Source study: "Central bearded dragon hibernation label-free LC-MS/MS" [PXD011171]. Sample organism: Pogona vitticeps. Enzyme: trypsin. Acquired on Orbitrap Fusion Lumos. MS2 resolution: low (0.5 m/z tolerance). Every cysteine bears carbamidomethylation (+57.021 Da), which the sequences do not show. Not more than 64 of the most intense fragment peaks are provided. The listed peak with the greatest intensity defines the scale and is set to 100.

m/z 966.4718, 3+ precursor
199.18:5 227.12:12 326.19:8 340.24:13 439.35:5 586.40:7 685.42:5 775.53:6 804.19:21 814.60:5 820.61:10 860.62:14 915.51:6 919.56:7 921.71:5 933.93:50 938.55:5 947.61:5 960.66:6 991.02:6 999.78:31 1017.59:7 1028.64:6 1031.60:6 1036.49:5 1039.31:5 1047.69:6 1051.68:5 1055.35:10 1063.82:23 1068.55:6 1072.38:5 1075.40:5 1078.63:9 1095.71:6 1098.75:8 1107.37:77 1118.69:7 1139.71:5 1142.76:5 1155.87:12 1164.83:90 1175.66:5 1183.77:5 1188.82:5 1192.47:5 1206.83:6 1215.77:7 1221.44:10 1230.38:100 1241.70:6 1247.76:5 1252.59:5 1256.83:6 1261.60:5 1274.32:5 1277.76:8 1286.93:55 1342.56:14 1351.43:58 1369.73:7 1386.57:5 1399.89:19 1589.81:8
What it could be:
1) VPELMDSQMFLGYQYYTATQSLRR (secure, 99%)
PTMs: none; Calculated mass: 2896.3888 Da; Share of listed intensity explained: 77%; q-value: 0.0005; Observed mass: 2896.394 Da
Fragment matches: 1230.38 = y20++ | 1164.83 = y19++ | 1107.37 = y18++ | 1351.43 = y22++ | 1286.93 = y21++ | 933.93 = y15++ | 999.78 = y16++ | 1063.82 = y17++ | 804.19 = y13++ | 1399.89 = y23++ | 1342.56 = y22-H2O++ or y22-NH3++ | 860.62 = y14++ | 1155.87 = y19-H2O++ or y19-NH3++ | 1221.44 = y20-H2O++ or y20-NH3++ | 820.61 = b14++ or y20+++ | 1055.35 = y17-NH3++ | 1078.63 = y9-NH3 | 1589.81 = y13-NH3 | 326.19 = b3 | 1277.76 = y21-H2O++ | 1369.73 = y11-NH3 | 1241.70 = y10-NH3 | 775.53 = y12++ | 1095.71 = y9 | 915.51 = y8-NH3 | 960.66 = p-H2O+++ | 1031.60 = b9 | 439.35 = b4 | 685.42 = b6 | 1386.57 = y11